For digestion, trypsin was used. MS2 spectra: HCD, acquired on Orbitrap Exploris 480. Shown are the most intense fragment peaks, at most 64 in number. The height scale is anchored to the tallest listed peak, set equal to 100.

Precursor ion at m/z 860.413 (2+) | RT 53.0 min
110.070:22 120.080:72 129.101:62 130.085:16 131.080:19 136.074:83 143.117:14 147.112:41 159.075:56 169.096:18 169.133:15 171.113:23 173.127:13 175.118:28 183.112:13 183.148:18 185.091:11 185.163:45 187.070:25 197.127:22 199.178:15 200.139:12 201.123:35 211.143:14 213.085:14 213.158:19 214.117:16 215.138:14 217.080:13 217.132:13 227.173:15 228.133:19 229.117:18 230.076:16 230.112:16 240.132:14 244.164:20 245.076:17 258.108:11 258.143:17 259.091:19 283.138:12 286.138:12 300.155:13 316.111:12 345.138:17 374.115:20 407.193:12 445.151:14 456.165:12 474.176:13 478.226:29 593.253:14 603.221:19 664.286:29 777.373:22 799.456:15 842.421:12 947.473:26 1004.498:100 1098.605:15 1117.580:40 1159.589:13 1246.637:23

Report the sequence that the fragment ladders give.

The precursor ion at m/z 860.413 carries charge 2+, so its neutral mass is 1718.811 Da.

y ions, from the C-terminus, starting at water plus a proton (19.018):
y1 147.112: +128.094 = K
y3 407.193: +260.081 = possibly E + M (order not shown)
y4 478.226: +71.033 = A
y5 593.253: +115.027 = D
y6 664.286: +71.033 = A
y7 777.373: +113.087 = L/I
y9 947.473: +170.100 = possibly A + V, or G + L/I (order not shown)
y10 1004.498: +57.025 = G
y11 1117.580: +113.082 = L/I
y12 1246.637: +129.057 = E
Whole peptide (MH+) minus the last y ion: 473.18 = a stretch of undetermined residues

b series (read from the N-terminus; start 1.007, a proton):
b2 159.075: +158.068 = possibly A + S, or G + T (order not shown)
b3 230.112: +71.037 = A
b4 345.138: +115.026 = D
b5 474.176: +129.038 = E
b6 603.221: +129.045 = E

Putting the steps together: {158.068}ADEELG{170.100}LADA{260.081}K. This is not a full sequence. L stands for leucine or isoleucine, which have the same mass.

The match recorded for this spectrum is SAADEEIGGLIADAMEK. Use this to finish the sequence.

158.068 Da is SA, whose residues add up to 158.069.
170.100 Da is GL, whose residues add up to 170.106.
260.081 Da is ME, whose residues add up to 260.083.
Whole peptide: calculated 1718.803 Da, measured 1718.811.

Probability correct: 99%
Peak labels: 129.101 is y1-H2O | 130.085 is y1-NH3 | 131.080 is a2 | 147.112 is y1 | 159.075 is b2 | 228.133 is IGG internal | 230.112 is b3 | 258.143 is y2-H2O | 316.111 is ADE internal | 345.138 is b4 | 374.115 is DEE internal | 407.193 is y3 | 445.151 is ADEE internal | 456.165 is b5-H2O | 474.176 is b5 | 478.226 is y4 | 593.253 is y5 | 603.221 is b6 | 664.286 is y6 | 777.373 is y7 | 947.473 is y9 | 1004.498 is y10 | 1117.580 is y11 | 1246.637 is y12